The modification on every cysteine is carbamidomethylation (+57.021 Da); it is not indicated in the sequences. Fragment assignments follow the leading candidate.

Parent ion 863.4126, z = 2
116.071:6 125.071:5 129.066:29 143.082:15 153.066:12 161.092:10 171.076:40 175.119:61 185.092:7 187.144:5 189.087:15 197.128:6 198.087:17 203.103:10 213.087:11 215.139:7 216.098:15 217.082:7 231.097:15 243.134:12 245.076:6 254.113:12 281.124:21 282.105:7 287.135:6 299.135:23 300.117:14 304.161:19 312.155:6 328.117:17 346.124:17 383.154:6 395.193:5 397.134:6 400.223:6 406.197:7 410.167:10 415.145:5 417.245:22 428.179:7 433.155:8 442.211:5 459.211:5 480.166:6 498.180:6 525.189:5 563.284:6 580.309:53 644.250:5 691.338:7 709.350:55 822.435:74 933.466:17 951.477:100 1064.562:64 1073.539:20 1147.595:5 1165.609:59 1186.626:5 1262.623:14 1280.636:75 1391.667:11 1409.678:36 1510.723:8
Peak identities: 175.119: y1, 304.161: y2, 417.245: y3, 580.309: y4, 709.350: y5, 822.435: y6, 951.477: y7, 1064.562: y8, 1165.609: y9, 1280.636: y10, 1409.678: y11, 1510.723: y12, 129.066: b2, 216.098: b3, 287.135: y2-17, 400.223: y3-17, 563.284: y4-17, 691.338: y5-18, 933.466: y7-18, 1147.595: y9-18, 1262.623: y10-18, 1391.667: y11-18, 198.087: b3-18, 299.135: b4-18, 428.179: b5-18, 644.250: b7-18, 161.092: internal ST-28, 171.076: internal ST-18, 187.144: internal TL-28, 189.087: internal ST, 197.128: internal TL-18, 203.103: internal TE-28, 213.087: internal TE-18, 215.139: internal TL, 217.082: internal DT, 231.097: internal TE, 243.134: internal LE, 245.076: internal ED, 346.124: internal TED, 406.197: internal IEY, 433.155: internal STED, 459.211: internal EDTL
Call: GASTEDTLEIEYLER (almost certain)
PTMs: none
Formula: C73H116N18O30
Calculated monoisotopic mass: 1724.8105 Da
Error: +0.1 ppm
Share of listed intensity explained: 83%
Bond coverage: 13 of 14
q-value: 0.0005
Measured neutral mass: 1724.811 Da
Order not shown by the fragments: G1-A2

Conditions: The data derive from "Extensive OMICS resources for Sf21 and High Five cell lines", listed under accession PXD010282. Species listed for the study: Spodoptera frugiperda and Trichoplusia ni. The sample: strain: Sf21; material: cells; extract: tryptic peptides, high pH reversed-phase prefractionated; method: MaxQuant Andromeda peak list, HCD FTMS. Enzyme used for proteolysis: trypsin. Peaks come from MaxQuant's processed lists, in which most multiply charged fragments are given as 1+.